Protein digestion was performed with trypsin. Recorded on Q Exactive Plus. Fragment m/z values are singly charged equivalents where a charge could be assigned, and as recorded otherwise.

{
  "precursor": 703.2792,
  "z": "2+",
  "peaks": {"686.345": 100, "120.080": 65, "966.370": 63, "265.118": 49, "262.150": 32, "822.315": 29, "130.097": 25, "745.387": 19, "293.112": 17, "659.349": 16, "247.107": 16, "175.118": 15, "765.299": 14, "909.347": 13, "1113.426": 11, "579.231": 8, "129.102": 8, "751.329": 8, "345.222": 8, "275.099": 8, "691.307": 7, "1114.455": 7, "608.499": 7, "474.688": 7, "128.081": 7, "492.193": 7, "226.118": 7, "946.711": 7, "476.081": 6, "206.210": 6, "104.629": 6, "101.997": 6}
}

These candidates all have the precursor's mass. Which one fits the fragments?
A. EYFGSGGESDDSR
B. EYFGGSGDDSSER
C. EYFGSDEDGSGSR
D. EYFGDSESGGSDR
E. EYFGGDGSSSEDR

Option A, EYFGSGGESDDSR.

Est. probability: 99%
Fragment matches:
- 175.118: y1
- 262.150: y2
- 492.193: y4
- 579.231: y5
- 765.299: y7
- 822.315: y8
- 909.347: y9
- 966.370: y10
- 1113.426: y11
- 293.112: b2
- 474.688: y10-H2O++
- 275.099: b2-H2O
- 265.118: a2
- 120.080: imm(F)